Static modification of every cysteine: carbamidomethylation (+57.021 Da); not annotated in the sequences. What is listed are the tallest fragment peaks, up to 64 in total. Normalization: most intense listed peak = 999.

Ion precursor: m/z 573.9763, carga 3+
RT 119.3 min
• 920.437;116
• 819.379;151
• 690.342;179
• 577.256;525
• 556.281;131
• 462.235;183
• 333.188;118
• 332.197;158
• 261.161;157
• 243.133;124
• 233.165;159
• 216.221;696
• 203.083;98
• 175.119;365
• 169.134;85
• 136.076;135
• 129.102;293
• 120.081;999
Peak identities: 175.119 [y1], 333.188 [y3], 462.235 [y4], 577.256 [y5], 690.342 [y6], 819.379 [y7], 920.437 [y8], 261.161 [b2], 332.197 [b3], 233.165 [a2], 243.133 [LE internal], 120.081 [imm. F]
Rank 1: LFALLEITELDESAR (99%)
Elemental formula: C77H126N18O26; Calculated mass: 1718.9091 Da; Precursor mass error: -1.2 ppm; Matched intensity: 69%; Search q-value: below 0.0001; Precursor neutral mass: 1718.907 Da; Order not shown by the fragments: L1-F2, L4-I7, S13-A14

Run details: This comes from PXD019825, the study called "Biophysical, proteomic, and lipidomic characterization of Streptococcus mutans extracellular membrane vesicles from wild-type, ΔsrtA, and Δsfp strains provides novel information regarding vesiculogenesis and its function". This sample is of Streptococcus mutans serotype C origin. Sample details: material: cytoplasmic membrane; medium: Terleckyj defined medium; genotype: srtA deletion. Protease for the digest: trypsin. Source instrument: Q Exactive HF.